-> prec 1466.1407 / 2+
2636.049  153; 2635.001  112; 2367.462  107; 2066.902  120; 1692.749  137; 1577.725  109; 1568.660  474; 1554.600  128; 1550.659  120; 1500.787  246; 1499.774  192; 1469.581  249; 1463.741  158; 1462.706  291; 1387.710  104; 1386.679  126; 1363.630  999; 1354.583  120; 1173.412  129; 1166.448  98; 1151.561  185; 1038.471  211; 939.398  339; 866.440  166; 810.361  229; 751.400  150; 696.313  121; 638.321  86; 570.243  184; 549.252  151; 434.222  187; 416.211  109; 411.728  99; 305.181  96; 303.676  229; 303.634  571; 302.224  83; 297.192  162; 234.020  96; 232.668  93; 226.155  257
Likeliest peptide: APKPEDIDEEDDDVPDLVENFDEASK (0.99)
Modifications: none
Formula: C124H187N29O53
Theoretical neutral mass: 2930.2829 Da
Explained intensity: 64%
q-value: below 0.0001
Species: Homo sapiens
Order taken from the database: A1-K3, P4-D6, E9-D11, P15-D16, A24-K26
Ion assignments:
226.16 → int PK
297.19 → b3
305.18 → y3
416.21 → y4-18
434.22 → y4
549.25 → y5
570.24 → int PEDID
638.32 → b6
696.31 → y6
751.40 → b7
810.36 → y7
866.44 → b8
939.40 → y8
1038.47 → y9
1151.56 → y10
1354.58 → b12
1363.63 → y12
1462.71 → y13
1469.58 → b13
1550.66 → b14-18
1568.66 → b14
1577.73 → y14
1692.75 → y15

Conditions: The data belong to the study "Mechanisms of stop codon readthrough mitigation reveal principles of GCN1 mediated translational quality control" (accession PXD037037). Organisms in this study: Caenorhabditis elegans and Homo sapiens. Proteins were cut into peptides with trypsin. Fragmentation: HCD; instrument: Q Exactive HF.